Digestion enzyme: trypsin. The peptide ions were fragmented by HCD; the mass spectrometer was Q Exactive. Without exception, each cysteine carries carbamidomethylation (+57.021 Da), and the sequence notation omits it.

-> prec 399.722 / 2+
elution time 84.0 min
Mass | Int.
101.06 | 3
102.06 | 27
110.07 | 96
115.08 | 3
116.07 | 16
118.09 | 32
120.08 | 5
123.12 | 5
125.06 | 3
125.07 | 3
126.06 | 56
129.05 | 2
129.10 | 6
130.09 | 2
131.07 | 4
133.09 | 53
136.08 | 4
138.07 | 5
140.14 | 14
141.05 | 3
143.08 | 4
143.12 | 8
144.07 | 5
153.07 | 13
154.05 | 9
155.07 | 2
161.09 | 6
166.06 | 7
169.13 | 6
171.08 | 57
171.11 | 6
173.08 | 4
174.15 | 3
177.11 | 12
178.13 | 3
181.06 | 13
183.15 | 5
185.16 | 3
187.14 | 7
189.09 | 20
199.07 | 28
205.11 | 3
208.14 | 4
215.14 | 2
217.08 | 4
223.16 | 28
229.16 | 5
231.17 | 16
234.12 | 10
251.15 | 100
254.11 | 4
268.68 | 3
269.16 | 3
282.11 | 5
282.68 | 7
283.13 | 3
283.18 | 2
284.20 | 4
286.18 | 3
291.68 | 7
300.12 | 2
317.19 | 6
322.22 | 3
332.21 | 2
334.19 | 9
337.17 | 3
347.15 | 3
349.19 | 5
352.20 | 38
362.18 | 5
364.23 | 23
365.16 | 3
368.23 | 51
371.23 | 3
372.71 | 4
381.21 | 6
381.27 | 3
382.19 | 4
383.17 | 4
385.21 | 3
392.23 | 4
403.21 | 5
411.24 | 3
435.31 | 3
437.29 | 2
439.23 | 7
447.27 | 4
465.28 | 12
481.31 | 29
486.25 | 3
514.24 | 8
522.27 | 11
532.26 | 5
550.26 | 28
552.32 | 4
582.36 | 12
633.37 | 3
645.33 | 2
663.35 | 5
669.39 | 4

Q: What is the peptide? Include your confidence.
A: ESTLHLV, 99%

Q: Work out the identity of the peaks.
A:
y1 +V: 118.09
y2 +L: 231.17
y3 +H: 368.23
y4 +L: 481.31
y5 +T: 582.36
y5^2: 291.68
y6 +S: 669.39
b2 +ES: 217.08
y5-H2O^2: 282.68
b2-H2O: 199.07
b3-H2O: 300.12
b5-H2O: 550.26
b6-H2O: 663.35
a1: 102.06
a2: 189.09
int TLH-H2O: 334.19
int TLH: 352.20
int LHL: 364.23
int STLH: 439.23
int TLHL: 465.28
immonium H: 110.07

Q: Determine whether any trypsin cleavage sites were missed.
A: Missed sites: 0.

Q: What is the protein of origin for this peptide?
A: Ubiquitin-ribosomal protein eL40 fusion protein (UBA52, P62987), residues 64 to 70; number of other genes with the same peptide: 3.

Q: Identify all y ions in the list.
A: y1, y2, y3, y4, y5 and y6.